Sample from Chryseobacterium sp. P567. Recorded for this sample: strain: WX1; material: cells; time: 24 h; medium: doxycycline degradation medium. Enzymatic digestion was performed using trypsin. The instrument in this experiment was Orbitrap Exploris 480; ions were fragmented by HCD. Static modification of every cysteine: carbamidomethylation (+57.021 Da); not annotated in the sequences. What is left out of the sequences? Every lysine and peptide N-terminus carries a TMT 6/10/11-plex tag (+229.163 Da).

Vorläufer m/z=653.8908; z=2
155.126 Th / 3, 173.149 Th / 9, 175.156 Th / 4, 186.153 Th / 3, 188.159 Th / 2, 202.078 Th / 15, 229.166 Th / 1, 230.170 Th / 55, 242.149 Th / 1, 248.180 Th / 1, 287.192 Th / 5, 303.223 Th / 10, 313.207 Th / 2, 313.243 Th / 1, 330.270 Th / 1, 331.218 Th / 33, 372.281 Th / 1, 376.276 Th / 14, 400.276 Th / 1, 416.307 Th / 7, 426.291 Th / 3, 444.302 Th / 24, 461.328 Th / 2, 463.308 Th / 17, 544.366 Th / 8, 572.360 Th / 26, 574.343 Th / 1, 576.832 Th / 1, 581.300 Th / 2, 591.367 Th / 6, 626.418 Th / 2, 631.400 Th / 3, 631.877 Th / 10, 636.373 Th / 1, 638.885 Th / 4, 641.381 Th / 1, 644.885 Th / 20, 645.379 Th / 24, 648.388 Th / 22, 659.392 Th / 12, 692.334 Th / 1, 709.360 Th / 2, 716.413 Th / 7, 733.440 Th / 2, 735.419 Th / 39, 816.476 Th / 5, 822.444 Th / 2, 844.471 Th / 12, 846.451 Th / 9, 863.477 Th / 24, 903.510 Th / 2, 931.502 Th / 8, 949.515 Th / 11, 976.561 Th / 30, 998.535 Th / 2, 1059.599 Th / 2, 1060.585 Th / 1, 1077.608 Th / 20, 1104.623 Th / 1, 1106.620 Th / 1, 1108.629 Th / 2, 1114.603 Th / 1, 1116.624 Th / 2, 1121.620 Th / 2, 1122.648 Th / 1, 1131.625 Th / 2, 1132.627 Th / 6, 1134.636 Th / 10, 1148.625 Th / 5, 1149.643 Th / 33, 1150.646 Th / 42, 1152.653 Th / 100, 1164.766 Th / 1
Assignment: TLQSGQSK
Match probability: 99%
Modifications: only the fixed ones
Chemical formula: C50[13C]8H101N13[15N]2O18
Calculated monoisotopic mass: 1305.7658 Da
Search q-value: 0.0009
Residues the ladder does not order: none
Fragment annotation:
tag ion	230.170
y5	735.419
b1	331.218
y7	976.561
b3	572.360
y6	863.477
b2	444.302
parent-17(2+)	645.379
y4	648.388
parent-18(2+)	644.885
y2	463.308
y1	376.276
b4	659.392
b6	844.471
a1	303.223
y6-17	846.451
b7	931.502
a3	544.366
a2	416.307
b5	716.413
y3	591.367
a6	816.476
b2-18	426.291
a4	631.400
a7	903.510
b4-18	641.381
y3-17	574.343
int LQ	242.149